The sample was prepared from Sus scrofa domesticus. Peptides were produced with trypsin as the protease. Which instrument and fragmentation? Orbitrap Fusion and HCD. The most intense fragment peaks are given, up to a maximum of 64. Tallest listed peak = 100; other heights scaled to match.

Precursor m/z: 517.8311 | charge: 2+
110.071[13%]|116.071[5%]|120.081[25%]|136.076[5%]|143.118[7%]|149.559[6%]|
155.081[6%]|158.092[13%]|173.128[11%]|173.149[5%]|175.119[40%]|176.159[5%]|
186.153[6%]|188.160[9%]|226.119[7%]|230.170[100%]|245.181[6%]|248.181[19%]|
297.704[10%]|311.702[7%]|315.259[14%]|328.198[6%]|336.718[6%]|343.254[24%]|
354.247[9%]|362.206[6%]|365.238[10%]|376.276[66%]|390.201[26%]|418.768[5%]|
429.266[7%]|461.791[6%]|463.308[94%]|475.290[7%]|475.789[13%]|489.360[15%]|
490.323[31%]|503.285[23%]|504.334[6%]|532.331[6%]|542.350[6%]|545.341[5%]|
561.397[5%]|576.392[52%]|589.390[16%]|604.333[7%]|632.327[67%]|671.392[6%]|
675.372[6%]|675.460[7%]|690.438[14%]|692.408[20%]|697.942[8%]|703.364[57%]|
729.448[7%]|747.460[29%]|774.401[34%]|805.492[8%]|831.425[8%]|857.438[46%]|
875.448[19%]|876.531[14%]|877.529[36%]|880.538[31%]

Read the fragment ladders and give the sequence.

Converting the precursor at m/z 517.8311 (2+) to neutral mass gives 1033.648 Da.

From a start of water plus a proton (19.018), the y ions read from the C-terminal end:
y1 175.119: +156.101 = R
y? 545.341: +370.222 = an open gap
y? 692.408: +147.067 = F
How far from the last y ion to MH+? 342.25 = L/I with the terminal +229.16

b ladder (N-terminus first), start = proton (1.007):
b1 343.254: +342.247 = L/I with the terminal +229.16
b2 490.323: +147.069 = F
b3 589.390: +99.067 = V
b4 690.438: +101.048 = T
b5 747.460: +57.022 = G
End of the b ladder to MH+ - H2O: 269.18 = possibly L/I + R

From b 747.460, y 175.119 and the neutral mass: 113.08 = L/I

Matched to (tmt)-LFVTGIR, 1033.649 Da calc. Caveat: nothing in these steps tells L from I.

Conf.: firm, 99%
Annotation: 120.081 immonium F, 158.092 y1-NH3, 175.119 y1, 230.170 tag ion, 315.259 a1, 328.198 y3-NH3, 343.254 b1, 490.323 b2, 545.341 y5, 561.397 a3, 589.390 b3, 690.438 b4, 692.408 y6, 729.448 b5-H2O, 747.460 b5